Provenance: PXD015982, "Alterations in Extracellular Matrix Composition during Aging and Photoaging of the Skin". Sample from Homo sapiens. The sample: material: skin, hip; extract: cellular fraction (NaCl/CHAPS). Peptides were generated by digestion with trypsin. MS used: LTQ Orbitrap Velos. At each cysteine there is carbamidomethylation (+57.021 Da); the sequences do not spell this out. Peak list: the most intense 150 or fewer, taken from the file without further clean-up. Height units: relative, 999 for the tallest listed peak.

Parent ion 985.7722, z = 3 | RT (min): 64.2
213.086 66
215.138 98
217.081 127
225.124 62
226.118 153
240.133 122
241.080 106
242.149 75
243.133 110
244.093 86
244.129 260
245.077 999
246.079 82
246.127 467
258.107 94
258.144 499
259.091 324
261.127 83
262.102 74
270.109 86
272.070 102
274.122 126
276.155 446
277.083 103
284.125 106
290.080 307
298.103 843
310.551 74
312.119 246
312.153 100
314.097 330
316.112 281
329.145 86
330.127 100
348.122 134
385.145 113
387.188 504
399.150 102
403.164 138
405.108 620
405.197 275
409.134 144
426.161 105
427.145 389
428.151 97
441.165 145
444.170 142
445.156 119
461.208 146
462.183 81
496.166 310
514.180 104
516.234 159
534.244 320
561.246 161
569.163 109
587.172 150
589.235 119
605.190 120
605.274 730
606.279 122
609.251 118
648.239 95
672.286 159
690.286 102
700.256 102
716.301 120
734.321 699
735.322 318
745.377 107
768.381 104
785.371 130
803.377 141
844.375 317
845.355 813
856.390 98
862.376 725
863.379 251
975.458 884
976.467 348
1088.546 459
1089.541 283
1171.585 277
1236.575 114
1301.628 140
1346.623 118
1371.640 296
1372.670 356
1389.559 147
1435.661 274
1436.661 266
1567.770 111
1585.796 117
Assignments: y2 276.155; y3 405.197; y4 534.244; y5 605.274; y6 734.321; y7 862.376; y8 975.458; y9 1088.546; y12 1435.661; b3 316.112; b4 445.156; b5 605.190; y2-18 258.144; y3-18 387.188; y4-18 516.234; y6-18 716.301; y7-18 844.375; y7-17 845.355; y10-64 1171.585; y11-18 1346.623; y14-64 1585.796; b3-18 298.103; b4-18 427.145; b5-18 587.172; b6-18 700.256; b12-18 1389.559; internal TL 215.138; internal ES 217.081; internal IE-18 225.124; internal EE-18 241.080; internal LQ 242.149; internal IE 243.133; internal DK 244.129; internal DE 245.077; internal CI-28 246.127; internal QE 258.107; internal EE 259.091; internal M(ox)L 261.127; internal EC-18 272.070; internal CI 274.122; internal EM(ox) 277.083; internal EC 290.080; internal EAE-18 312.119; internal QEA 329.145; internal EAE 330.127; internal AEM(ox) 348.122; internal ECI 403.164; internal DEC 405.108; internal LAEM(ox) 461.208; internal DE iso1 246.079; b4-18 iso1 428.151; y5 iso1 606.279; y6 iso1 735.322; y7 iso1 863.379; y8 iso1 976.467; y9 iso1 1089.541; y12 iso1 1436.661
Possible identities:
* EADECIESEDKTLAEM(ox)LLQEAEEEK - 0.99
PTMs: oxidation on M16
Precursor error: +1.7 ppm
Matched intensity: 77%
Species: Homo sapiens
Measured neutral mass: 2954.295 Da
Order not shown by the fragments: E1-D3, I6-L13, A14-M16, E24-K25